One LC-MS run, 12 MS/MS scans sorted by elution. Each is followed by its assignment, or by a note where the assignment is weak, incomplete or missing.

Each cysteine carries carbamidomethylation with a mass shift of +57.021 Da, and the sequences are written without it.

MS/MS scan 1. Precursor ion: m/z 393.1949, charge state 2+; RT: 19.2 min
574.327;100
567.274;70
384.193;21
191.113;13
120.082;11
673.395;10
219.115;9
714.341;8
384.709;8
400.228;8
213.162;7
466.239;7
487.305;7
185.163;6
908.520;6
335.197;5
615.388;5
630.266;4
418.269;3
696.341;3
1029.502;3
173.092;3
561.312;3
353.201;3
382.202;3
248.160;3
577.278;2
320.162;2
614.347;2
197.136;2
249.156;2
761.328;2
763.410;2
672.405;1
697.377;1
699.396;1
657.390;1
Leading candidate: AFTMSTK, firm, 99%
Matched intensity: 40%
Cleavages seen: 5 of 6
Measured neutral mass: 784.375 Da
Peak labels: 120.082 (imm(F)), 219.115 (b2), 248.160 (y2), 320.162 (b3), 335.197 (y3), 384.193 (p-18^2), 466.239 (y4), 567.274 (y5), 696.341 (y6-18), 714.341 (y6)

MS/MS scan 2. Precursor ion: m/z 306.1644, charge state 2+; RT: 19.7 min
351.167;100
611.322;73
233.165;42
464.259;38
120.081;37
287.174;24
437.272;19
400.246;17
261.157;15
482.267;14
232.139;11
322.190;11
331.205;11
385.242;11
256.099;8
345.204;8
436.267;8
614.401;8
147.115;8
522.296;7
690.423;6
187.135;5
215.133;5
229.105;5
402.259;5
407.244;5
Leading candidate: no reliable match
Measured neutral mass: 610.314 Da

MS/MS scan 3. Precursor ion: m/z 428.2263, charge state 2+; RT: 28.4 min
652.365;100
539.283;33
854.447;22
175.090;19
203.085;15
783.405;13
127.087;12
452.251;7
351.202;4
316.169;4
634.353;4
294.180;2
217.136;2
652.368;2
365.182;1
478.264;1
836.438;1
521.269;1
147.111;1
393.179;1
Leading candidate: AMLSTGFK as its M+1 isotope, good, 90%
Matched intensity: 92%
Cleavages seen: 7 of 7
Measured neutral mass: 854.438 Da (M+1 peak)
Peak labels: 147.111 (y1), 175.090 (a2), 203.085 (b2), 294.180 (y2), 316.169 (b3), 351.202 (y3), 393.179 (int STGF), 452.251 (y4), 521.269 (y5-18), 539.283 (y5), 634.353 (y6-18), 652.365 (y6), 783.405 (y7), 854.447 (p)

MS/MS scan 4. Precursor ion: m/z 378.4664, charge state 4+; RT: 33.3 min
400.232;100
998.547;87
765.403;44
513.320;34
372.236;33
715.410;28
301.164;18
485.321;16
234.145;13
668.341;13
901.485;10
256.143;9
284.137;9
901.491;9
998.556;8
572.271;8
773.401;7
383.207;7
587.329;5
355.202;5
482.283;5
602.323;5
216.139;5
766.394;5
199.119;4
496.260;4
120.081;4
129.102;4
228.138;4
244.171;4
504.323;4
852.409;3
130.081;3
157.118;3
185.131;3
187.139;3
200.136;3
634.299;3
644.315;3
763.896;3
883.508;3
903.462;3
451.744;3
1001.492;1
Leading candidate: RSGVLPWLRPDSK, firm, 99%
Matched intensity: 75%
Cleavages seen: 7 of 12
Measured neutral mass: 1509.836 Da
Peak labels: 129.102 (y1-18), 234.145 (y2), 284.137 (b3-17), 301.164 (b3), 372.236 (a4), 383.207 (b4-17), 400.232 (b4), 485.321 (a5), 513.320 (b5), 602.323 (y5), 715.410 (y6), 765.403 (int PWLRPD), 901.491 (y7), 998.547 (y8)

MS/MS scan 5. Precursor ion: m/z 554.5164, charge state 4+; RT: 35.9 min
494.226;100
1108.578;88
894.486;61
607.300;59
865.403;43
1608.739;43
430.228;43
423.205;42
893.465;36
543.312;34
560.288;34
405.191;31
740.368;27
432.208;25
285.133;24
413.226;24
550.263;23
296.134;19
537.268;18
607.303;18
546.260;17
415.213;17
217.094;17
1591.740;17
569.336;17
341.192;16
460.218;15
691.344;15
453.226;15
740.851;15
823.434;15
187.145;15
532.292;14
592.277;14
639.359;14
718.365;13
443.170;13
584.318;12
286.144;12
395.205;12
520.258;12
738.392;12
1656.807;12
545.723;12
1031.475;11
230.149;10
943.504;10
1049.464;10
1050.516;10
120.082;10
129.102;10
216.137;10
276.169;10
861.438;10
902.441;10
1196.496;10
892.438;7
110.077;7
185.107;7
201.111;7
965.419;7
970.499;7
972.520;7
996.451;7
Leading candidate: KFHFPGDIHSPDTELAEM(ox)K, good, 90%
Matched intensity: 36%
Cleavages seen: 8 of 18
Measured neutral mass: 2214.036 Da
Peak labels: 120.082 (imm(F)), 129.102 (y1-18), 230.149 (y2-64), 276.169 (b2), 413.226 (b3), 415.213 (int TELA), 430.228 (y4-64), 443.170 (int PDTE), 460.218 (b12^3), 494.226 (y4), 543.312 (y5-64), 550.263 (p-17^4), 560.288 (b4), 607.303 (y5), 740.368 (b13^2), 1031.475 (y9-18), 1049.464 (y9), 1591.740 (b14-17), 1608.739 (b14)

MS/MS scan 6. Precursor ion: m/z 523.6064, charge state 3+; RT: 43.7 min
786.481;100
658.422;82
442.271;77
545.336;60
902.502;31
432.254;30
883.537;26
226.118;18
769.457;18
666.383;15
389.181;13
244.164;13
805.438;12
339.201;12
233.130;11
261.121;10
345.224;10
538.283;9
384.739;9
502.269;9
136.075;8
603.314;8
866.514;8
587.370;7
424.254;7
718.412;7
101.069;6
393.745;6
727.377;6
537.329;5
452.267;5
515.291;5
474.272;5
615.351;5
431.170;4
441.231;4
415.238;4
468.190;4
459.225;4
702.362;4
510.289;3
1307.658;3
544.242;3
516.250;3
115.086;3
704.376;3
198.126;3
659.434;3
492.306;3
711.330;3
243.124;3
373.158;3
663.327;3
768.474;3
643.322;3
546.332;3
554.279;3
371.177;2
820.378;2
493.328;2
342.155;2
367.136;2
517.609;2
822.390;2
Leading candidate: LLGMSFMNRSSGLR, good, 90%
Matched intensity: 8%
Cleavages seen: 4 of 13
Measured neutral mass: 1567.797 Da
Peak labels: 345.224 (y3), 415.238 (b4), 432.254 (y4), 474.272 (a5), 502.269 (b5), 517.609 (p-18^3)

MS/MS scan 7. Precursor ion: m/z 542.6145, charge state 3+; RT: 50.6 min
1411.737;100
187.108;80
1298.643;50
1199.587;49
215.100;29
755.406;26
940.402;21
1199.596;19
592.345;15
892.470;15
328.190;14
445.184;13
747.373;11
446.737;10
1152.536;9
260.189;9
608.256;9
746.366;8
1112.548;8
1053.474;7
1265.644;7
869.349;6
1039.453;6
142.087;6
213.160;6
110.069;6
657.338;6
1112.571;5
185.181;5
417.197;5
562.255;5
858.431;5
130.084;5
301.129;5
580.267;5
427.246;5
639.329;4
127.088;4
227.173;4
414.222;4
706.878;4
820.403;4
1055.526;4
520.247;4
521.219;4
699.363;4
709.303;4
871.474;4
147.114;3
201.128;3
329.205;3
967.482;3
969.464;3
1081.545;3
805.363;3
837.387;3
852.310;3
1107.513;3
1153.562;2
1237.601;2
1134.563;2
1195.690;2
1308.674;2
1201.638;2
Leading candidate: DVLVSGYHYFNALK, firm, 99%
Matched intensity: 65%
Cleavages seen: 9 of 13
Measured neutral mass: 1624.822 Da
Peak labels: 110.069 (imm(H)), 130.084 (y1-17), 147.114 (y1), 187.108 (a2), 213.160 (int VL), 215.100 (b2), 301.129 (int YH), 328.190 (b3), 445.184 (int SGYH), 446.737 (y7^2), 592.345 (y5), 755.406 (y6), 892.470 (y7), 1055.526 (y8), 1112.548 (y9), 1199.587 (y10), 1298.643 (y11), 1411.737 (y12)

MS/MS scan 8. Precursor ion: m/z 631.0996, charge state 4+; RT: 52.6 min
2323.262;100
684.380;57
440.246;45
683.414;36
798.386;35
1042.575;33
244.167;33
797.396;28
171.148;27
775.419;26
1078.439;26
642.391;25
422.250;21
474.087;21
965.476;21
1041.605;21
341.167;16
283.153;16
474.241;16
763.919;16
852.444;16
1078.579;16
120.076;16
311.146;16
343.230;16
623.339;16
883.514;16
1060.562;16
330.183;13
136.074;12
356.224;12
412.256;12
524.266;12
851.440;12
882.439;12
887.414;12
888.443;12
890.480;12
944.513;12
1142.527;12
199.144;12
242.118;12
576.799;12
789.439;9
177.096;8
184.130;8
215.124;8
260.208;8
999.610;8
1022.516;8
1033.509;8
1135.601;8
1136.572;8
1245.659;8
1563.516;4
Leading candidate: VVLNDGHFIPALGFGTTVPDKVPK, good, 90%
Matched intensity: 36%
Cleavages seen: 9 of 23
Measured neutral mass: 2520.369 Da
Peak labels: 171.148 (a2), 199.144 (b2), 244.167 (y2), 343.230 (y3), 440.246 (int VPDK), 524.266 (b5-17), 623.339 (y12^2), 683.414 (y6), 763.919 (y15^2), 882.439 (b8), 883.514 (y8), 1041.605 (y10), 1245.659 (y12), 2323.262 (y22)

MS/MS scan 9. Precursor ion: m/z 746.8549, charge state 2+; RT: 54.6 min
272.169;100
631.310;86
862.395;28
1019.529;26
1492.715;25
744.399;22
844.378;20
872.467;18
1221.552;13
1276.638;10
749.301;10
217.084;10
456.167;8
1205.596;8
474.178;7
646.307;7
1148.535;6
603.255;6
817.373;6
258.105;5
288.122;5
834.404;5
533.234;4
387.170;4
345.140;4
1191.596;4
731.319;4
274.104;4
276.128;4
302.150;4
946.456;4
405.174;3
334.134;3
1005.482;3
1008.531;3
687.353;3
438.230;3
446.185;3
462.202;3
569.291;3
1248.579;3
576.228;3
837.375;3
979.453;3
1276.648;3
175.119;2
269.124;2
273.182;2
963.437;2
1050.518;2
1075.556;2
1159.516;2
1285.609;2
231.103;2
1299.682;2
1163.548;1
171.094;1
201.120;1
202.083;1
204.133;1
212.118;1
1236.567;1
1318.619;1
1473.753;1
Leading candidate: SEAGEFQLPFDPR, firm, 99%
Matched intensity: 78%
Cleavages seen: 9 of 12
Measured neutral mass: 1491.695 Da
Peak labels: 175.119 (y1), 217.084 (b2), 272.169 (y2), 288.122 (b3), 345.140 (b4), 405.174 (int EFQ), 446.185 (a5), 456.167 (b5-18), 462.202 (int GEFQ), 474.178 (b5), 631.310 (y5), 744.399 (y6), 749.301 (b7), 834.404 (a8), 844.378 (b8-18), 862.395 (b8), 872.467 (y7), 1019.529 (y8), 1205.596 (y10), 1221.552 (b11), 1276.638 (y11), 1318.619 (b12), 1492.715 (p)

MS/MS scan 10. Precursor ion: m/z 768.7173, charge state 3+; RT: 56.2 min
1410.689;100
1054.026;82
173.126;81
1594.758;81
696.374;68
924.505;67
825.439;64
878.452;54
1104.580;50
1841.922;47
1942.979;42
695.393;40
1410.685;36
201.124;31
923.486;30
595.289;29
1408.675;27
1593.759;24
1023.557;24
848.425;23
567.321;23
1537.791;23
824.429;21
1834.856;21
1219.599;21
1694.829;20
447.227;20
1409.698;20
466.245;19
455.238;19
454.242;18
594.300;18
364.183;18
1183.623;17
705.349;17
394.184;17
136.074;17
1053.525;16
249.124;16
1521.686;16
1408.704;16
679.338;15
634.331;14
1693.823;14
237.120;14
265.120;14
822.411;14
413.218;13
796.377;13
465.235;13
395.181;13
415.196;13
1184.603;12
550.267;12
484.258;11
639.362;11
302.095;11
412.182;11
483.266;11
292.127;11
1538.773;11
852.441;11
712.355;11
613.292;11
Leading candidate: TVYTFVGQPECVVEGALHAAR, good, 90%
Matched intensity: 23%
Cleavages seen: 7 of 20
Measured neutral mass: 2303.130 Da
Peak labels: 136.074 (imm(Y)), 173.126 (a2), 201.124 (b2), 364.183 (b3), 412.182 (int GQPE), 447.227 (b4-18), 465.235 (b4), 594.300 (b5-18), 695.393 (y7), 824.429 (y8), 878.452 (b8-18), 1408.704 (y13), 1409.698 (y13 isotope), 1593.759 (y15)

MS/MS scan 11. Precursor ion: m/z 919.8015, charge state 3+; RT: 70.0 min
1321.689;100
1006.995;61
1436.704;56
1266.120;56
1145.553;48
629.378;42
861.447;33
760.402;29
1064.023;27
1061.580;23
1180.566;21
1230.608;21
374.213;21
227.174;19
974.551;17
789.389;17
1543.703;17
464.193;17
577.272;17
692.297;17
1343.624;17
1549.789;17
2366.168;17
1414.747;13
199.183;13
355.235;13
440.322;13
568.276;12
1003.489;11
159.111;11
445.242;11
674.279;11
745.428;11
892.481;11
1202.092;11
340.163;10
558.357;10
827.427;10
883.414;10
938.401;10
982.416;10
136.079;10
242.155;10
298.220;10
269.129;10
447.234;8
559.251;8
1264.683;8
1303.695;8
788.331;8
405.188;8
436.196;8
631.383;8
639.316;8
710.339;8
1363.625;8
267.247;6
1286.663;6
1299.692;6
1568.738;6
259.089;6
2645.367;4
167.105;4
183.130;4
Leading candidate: ILAGLYNPGDGHIDPYSLTMALAAGAR, firm, 99%
Matched intensity: 65%
Cleavages seen: 15 of 26
Measured neutral mass: 2756.383 Da
Peak labels: 199.183 (a2), 227.174 (b2), 355.235 (b4), 374.213 (y4), 464.193 (int PGDGH), 577.272 (int PGDGHI), 629.378 (y7), 631.383 (b6), 710.339 (b14-17^2), 745.428 (b7), 760.402 (y8), 861.447 (y9), 883.414 (b17-18^2), 974.551 (y10), 1006.995 (y20^2), 1061.580 (y11), 1064.023 (y21^2), 1145.553 (y22^2), 1202.092 (y23^2), 1230.608 (y24^2), 1266.120 (y25^2), 1303.695 (b13-18), 1321.689 (b13), 1436.704 (b14), 1549.789 (y15), 2366.168 (b23-18)

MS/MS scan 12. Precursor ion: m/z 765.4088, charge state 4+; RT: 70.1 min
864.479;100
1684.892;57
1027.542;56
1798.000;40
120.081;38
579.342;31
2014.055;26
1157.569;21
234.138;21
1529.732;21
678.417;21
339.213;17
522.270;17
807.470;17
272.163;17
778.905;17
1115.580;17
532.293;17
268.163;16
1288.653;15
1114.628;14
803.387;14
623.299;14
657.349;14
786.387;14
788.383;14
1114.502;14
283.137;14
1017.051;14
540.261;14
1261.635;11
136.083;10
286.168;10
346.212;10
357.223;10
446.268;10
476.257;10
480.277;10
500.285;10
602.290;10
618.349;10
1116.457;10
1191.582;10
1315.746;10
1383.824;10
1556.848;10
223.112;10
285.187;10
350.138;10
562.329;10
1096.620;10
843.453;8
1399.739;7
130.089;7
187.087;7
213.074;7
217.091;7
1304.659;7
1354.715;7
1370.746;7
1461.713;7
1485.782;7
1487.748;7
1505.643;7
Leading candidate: VSVEIEKPREELFQLFSYGEVVFVSK, good, 90%
Matched intensity: 49%
Cleavages seen: 10 of 25
Measured neutral mass: 3057.606 Da
Peak labels: 120.081 (imm(F)), 130.089 (y1-17), 268.163 (b3-18), 346.212 (int VVF), 480.277 (y4), 562.329 (y5-17), 579.342 (y5), 657.349 (b6), 678.417 (y6), 778.905 (b13^2), 807.470 (y7), 864.479 (y8), 1027.542 (y9), 1261.635 (y11), 1354.715 (b23-18^2), 1485.782 (y13-17), 1556.848 (b13), 1684.892 (b14), 1798.000 (b15), 2014.055 (b17-18)

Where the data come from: Digest: trypsin.